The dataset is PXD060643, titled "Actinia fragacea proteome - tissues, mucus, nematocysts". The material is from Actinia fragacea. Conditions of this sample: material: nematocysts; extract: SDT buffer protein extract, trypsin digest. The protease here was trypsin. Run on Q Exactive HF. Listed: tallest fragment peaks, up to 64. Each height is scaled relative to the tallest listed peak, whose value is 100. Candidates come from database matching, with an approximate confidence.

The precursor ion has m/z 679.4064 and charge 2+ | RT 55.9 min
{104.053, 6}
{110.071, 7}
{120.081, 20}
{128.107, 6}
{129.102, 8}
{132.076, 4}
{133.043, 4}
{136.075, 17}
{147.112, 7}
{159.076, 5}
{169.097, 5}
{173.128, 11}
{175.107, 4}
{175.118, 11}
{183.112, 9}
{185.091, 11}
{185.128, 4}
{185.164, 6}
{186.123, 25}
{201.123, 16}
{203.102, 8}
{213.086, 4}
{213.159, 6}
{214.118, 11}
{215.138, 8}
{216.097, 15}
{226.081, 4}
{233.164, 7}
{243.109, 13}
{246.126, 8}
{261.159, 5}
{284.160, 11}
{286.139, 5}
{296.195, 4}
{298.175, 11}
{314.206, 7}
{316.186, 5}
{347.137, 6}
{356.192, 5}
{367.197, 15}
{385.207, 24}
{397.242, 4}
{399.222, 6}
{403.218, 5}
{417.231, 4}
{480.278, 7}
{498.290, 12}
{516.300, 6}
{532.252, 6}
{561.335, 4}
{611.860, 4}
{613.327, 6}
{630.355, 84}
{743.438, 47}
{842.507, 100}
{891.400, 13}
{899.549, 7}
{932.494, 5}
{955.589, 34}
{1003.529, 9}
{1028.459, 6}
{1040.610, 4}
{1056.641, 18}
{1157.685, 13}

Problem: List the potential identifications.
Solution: {"VTTTIVLPISGTR": 0.99}

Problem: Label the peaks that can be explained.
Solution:
mz,ion
159.076,int GT
173.128,a2
175.107,int TT-CO
175.118,y1
183.112,b2-H2O
185.091,int TT-H2O
185.164,int IV-CO
201.123,b2
203.102,int TT
213.159,int IV
215.138,int TI
284.160,b3-H2O
296.195,int TIV-H2O
298.175,int PIS
314.206,int TIV
316.186,int TTI
385.207,b4-H2O
403.218,b4
417.231,int TTTI
498.290,b5-H2O
516.300,b5
613.327,y6-NH3
630.355,y6
743.438,y7
842.507,y8
955.589,y9
1056.641,y10
1157.685,y11

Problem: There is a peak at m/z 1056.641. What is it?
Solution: The m/z 1056.641 peak is y10, meaning the last 10 residues (TIVLPISGTR), charge 1+.

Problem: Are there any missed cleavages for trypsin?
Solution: Count: 0.

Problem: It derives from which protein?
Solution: Uncharacterized protein LOC116303314 (LOC116303314, A0A6P8IP87, Actinia tenebrosa), residues 169 to 181.